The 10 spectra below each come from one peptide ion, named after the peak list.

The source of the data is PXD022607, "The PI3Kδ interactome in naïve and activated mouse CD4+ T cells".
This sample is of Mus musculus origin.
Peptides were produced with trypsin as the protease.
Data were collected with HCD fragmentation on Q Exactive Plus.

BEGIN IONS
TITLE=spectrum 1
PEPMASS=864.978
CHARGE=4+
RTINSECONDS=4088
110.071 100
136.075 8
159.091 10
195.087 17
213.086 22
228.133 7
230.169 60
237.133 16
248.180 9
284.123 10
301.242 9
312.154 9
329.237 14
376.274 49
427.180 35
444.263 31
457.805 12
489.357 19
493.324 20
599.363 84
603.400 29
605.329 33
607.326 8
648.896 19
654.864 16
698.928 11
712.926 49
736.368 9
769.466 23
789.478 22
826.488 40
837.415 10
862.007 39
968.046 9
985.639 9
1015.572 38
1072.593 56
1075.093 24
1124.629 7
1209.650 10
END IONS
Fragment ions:
110.071: imm(H)
159.091: imm(W)
195.087: internal HG
213.086: internal PD
228.133: internal VQ
230.169: intact tag
237.133: internal VH
284.123: internal APD
301.242: a1
312.154: internal PDV
329.237: b1
376.274: y1
427.180: internal PDVD
444.263: b2
457.805: b4(2+)
489.357: y2
493.324: b5(2+)
599.363: b7(2+)
603.400: y3
605.329: y8(2+)
648.896: b8(2+)
654.864: y9(2+)
712.926: b9(2+)
769.466: b10(2+)
789.478: y4
826.488: b11(2+)
862.007: b12(2+)
968.046: b14(2+)
985.639: b5
1015.572: y6
1072.593: y7
1075.093: b16(2+)
1124.629: b17(2+)
1209.650: y8
Candidates: {"(+229.16)-VDIK(+229.16)APDVQLNAPDVDVHGPEWNLK(+229.16)": "confident"}
Formula: C148[13C]12H253N36[15N]3O45 | Backbone bonds with an ion: 19 of 24 | Stretches of unproven order: I3-K4, P6-D7, P13-D14, V15-D16, P20-E21

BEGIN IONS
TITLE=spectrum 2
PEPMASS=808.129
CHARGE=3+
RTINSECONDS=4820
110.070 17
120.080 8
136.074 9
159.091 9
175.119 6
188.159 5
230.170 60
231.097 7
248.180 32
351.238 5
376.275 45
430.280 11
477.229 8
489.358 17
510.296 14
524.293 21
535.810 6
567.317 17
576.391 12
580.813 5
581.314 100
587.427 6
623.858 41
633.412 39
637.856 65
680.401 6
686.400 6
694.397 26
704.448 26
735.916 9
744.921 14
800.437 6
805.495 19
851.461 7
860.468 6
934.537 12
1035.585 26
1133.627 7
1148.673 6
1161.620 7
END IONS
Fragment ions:
159.091: imm(W)
230.170: intact tag
231.097: internal TE
351.238: b2(2+)
376.275: y1
489.358: y2
524.293: b4(2+)
576.391: y3
581.314: b5(2+)
587.427: b1
633.412: y4
637.856: b6(2+)
694.397: b7(2+)
704.448: y5
735.916: b8-H2O(2+)
744.921: b8(2+)
800.437: b9-H2O(2+)
805.495: y6
934.537: y7
1035.585: y8
1133.627: a5
1148.673: y9
1161.620: b5
Candidates: {"(+229.16)-K(+229.16)NWC(+57.02)NLITETAGSLK(+229.16)": "confident"}
Formula: C99[13C]12H183N24[15N]3O30S | Backbone bonds with an ion: 13 of 14 | Stretches of unproven order: W3-C4

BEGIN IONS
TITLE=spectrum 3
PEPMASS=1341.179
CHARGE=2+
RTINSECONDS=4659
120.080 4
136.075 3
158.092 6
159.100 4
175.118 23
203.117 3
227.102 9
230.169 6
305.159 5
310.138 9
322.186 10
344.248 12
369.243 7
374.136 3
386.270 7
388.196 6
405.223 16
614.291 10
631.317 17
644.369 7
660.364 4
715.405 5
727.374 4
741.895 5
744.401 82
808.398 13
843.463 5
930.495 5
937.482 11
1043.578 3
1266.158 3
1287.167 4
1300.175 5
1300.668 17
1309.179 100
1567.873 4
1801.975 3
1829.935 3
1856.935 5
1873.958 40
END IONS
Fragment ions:
120.080: imm(F)
136.075: imm(Y)
158.092: y1-NH3
175.118: y1
230.169: intact tag
305.159: y2-NH3
322.186: y2
374.136: internal PEM(+15.99)
386.270: b1
405.223: y3-CH4SO
631.317: y5-CH4SO
644.369: b3-NH3
660.364: b10(2+)
715.405: b4-NH3
741.895: b11(2+)
744.401: y6-CH4SO
808.398: y6
843.463: b5-NH3
930.495: b6-NH3
937.482: b14(2+)
1043.578: b7-NH3
1309.179: precursor-CH4SO(2+)
1856.935: b14-NH3
1873.958: b14
Candidates: {"(+229.16)-RFQAQSLGTTYIYDIPEM(+15.99)FR": "fairly confident"}
Formula: C119[13C]4H186N29[15N]O35S | Backbone bonds with an ion: 6 of 19 | Stretches of unproven order: F2-T10, I12-D14, I15-M18

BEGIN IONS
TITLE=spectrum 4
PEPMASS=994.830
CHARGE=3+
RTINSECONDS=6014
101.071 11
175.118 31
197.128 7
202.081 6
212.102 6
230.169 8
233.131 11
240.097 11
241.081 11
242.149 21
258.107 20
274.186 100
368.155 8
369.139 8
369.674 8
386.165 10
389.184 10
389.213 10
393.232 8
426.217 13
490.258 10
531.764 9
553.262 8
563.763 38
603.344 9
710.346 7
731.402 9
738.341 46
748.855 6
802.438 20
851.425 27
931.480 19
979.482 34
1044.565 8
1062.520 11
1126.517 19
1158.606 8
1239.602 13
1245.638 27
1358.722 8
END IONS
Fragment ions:
101.071: imm(Q)
175.118: y1
202.081: internal SN
230.169: intact tag
240.097: internal QE-H2O
242.149: internal QL
258.107: internal QE
274.186: y2
368.155: internal QEQ-H2O
386.165: internal QEQ
389.184: internal LQM(+15.99)
389.213: y3
393.232: b1
490.258: y4
553.262: b2
603.344: y5
710.346: a4
731.402: y6
738.341: b4
802.438: y7
851.425: b5
931.480: y8
979.482: b6
1044.565: y9
1062.520: b7-CH4SO
1126.517: b7
1158.606: y10
1239.602: b8
1245.638: y11
1358.722: y12
Candidates: {"(+229.16)-YC(+57.02)GQLQM(+15.99)IQEQISNLEAQITDVR": "confident"}
Formula: C123[13C]4H209N34[15N]O43S2 | Backbone bonds with an ion: 19 of 22 | Stretches of unproven order: G3-Q4, Q9-Q11

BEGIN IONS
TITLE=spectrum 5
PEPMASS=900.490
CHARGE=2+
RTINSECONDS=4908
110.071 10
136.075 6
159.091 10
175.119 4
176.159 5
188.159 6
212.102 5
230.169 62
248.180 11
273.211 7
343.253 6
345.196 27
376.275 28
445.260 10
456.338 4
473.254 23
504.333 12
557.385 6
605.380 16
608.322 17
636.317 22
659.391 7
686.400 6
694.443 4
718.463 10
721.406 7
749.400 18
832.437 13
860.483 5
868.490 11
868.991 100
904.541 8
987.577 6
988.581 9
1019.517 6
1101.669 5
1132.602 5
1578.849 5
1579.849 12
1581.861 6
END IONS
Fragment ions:
136.075: imm(Y)
159.091: imm(W)
230.169: intact tag
345.196: b1
376.275: y1
445.260: a2
473.254: b2
504.333: y2
605.380: y3
608.322: a3
636.317: b3
718.463: y4
721.406: a4
749.400: b4
832.437: b5-CH4SO
868.490: precursor-CH4SO(2+)
904.541: y5
987.577: y6-CH4SO
Candidates: {"(+229.16)-DQYLM(+15.99)WLTQK(+229.16)": "confident"}
Formula: C77[13C]8H132N16[15N]2O22S | Backbone bonds with an ion: 9 of 9 | Stretches of unproven order: none

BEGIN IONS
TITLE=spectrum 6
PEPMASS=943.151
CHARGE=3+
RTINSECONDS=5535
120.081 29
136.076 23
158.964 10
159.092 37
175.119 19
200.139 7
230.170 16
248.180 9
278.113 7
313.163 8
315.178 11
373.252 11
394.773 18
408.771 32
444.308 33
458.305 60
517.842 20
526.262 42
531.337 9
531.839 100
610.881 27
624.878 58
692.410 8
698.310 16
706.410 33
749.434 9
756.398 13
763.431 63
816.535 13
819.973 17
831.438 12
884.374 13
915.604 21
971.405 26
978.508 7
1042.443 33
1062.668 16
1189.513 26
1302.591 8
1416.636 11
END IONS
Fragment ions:
120.081: imm(F)
136.076: imm(Y)
159.092: imm(W)
175.119: y1
230.170: intact tag
278.113: internal YN
373.252: b3(2+)
408.771: b4(2+)
458.305: b5(2+)
526.262: y4
531.839: b6(2+)
624.878: b7(2+)
698.310: y6
706.410: b8(2+)
763.431: b9(2+)
816.535: b4
819.973: b10(2+)
884.374: y8
915.604: b5
971.405: y9
1042.443: y10
1062.668: b6
1189.513: y11
1302.591: y12
1416.636: y13
Candidates: {"(+229.16)-K(+229.16)GTAVFWYNLFASGEGDYSTR": "confident"}
Formula: C125[13C]8H193N29[15N]2O37 | Backbone bonds with an ion: 14 of 20 | Stretches of unproven order: K1-T3, G14-E15, G16-D17, Y18-T20

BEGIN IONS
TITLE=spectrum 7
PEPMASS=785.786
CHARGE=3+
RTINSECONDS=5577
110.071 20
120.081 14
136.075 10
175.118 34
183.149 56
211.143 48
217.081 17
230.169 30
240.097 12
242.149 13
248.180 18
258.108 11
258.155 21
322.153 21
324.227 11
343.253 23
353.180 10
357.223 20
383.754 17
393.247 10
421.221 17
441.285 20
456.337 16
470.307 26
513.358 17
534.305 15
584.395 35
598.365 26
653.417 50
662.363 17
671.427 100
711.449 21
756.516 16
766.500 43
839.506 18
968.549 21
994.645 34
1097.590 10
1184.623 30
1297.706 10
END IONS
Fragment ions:
175.118: y1
183.149: internal LP-CO
211.143: internal LP
217.081: internal SE
230.169: intact tag
240.097: internal EQ-H2O
242.149: internal QL
258.108: internal EQ
258.155: y2-CH4SO
322.153: y2
324.227: internal LPL
343.253: b1
357.223: y3-CH4SO
421.221: y3
456.337: b2
470.307: y4-CH4SO
513.358: b3
534.305: y4
584.395: b4
598.365: y5-CH4SO
653.417: b5-H2O
662.363: y5
671.427: b5
711.449: y6-CH4SO
766.500: b6-H2O
839.506: y7-CH4SO
968.549: y8-CH4SO
994.645: b8
1097.590: y9-CH4SO
1184.623: y10-CH4SO
1297.706: y11-CH4SO
Candidates: {"(+229.16)-LLGASLPLLSEEQLQLVM(+15.99)R": "confident"}
Formula: C102[13C]4H184N25[15N]O31S | Backbone bonds with an ion: 11 of 18 | Stretches of unproven order: L6-L8, L9-L14

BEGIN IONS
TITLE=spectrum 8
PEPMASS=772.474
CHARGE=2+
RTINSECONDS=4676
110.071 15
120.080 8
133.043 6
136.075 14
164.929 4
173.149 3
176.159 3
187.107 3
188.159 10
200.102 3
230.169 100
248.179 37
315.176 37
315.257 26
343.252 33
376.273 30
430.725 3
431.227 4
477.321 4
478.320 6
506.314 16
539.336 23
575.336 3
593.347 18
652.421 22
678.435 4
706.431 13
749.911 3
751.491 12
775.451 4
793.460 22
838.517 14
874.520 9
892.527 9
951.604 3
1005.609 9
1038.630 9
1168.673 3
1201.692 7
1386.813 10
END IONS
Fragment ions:
136.075: imm(Y)
187.107: internal SV
230.169: intact tag
315.257: a1
343.252: b1
376.273: y1
478.320: a2
506.314: b2
539.336: y2
575.336: b3-H2O
593.347: b3
652.421: y3
678.435: a4
706.431: b4
751.491: y4
775.451: b5-H2O
793.460: b5
838.517: y5
874.520: b6-H2O
892.527: b6
951.604: y6
1005.609: b7
1038.630: y7
1168.673: b8
1201.692: y8
Candidates: {"(+229.16)-LYSLSVLYK(+229.16)": "confident"}
Formula: C69[13C]8H124N12[15N]2O18 | Backbone bonds with an ion: 8 of 8 | Stretches of unproven order: none

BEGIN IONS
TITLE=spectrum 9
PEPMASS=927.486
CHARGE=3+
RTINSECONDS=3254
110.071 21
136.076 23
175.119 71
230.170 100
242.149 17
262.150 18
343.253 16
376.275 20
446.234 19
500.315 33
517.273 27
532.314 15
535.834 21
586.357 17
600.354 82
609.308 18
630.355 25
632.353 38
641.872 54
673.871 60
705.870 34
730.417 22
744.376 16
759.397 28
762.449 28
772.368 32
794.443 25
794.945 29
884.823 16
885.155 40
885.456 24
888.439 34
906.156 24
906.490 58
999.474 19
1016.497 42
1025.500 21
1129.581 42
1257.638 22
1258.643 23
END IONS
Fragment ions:
175.119: y1
230.170: intact tag
343.253: b1
446.234: y4
517.273: y5
532.314: b5(2+)
630.355: y6
632.353: b7(2+)
705.870: b8(2+)
759.397: y7
888.439: y8
906.156: precursor-CH4SO(3+)
906.490: precursor-CH4SO(3+)+i
999.474: y9-NH3
1016.497: y9
1129.581: y10
1257.638: y11
1258.643: y11+i
Candidates: {"(+229.16)-LK(+229.16)SM(+15.99)EAEM(+15.99)IQLQEELAAAER": "confident"}
Formula: C112[13C]8H204N28[15N]2O40S2 | Backbone bonds with an ion: 13 of 19 | Stretches of unproven order: K2-E5, A6-E7, A17-E19

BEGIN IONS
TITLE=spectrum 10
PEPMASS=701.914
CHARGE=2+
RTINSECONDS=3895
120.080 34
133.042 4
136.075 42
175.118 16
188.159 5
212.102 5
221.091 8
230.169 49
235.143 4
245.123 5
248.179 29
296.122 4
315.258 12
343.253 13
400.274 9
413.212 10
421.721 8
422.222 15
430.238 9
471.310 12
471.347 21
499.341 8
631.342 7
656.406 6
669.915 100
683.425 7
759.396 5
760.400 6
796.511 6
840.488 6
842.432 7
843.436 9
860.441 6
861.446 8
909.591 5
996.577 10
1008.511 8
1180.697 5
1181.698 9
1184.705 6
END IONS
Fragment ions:
175.118: y1
230.169: intact tag
245.123: y2-NH3
315.258: a1
343.253: b1
400.274: b2
413.212: y4-NH3
430.238: y4
471.347: a3
499.341: b3
656.406: y6
669.915: precursor-CH4SO(2+)
683.425: b5-CH4SO
796.511: b6-CH4SO
840.488: y8-CH4SO
909.591: b7-CH4SO
996.577: y10-CH4SO
Candidates: {"(+229.16)-LGVM(+15.99)TLLPASR": "confident"}
Formula: C59[13C]4H112N15[15N]O17S | Backbone bonds with an ion: 6 of 10 | Stretches of unproven order: M4-T5, P8-S10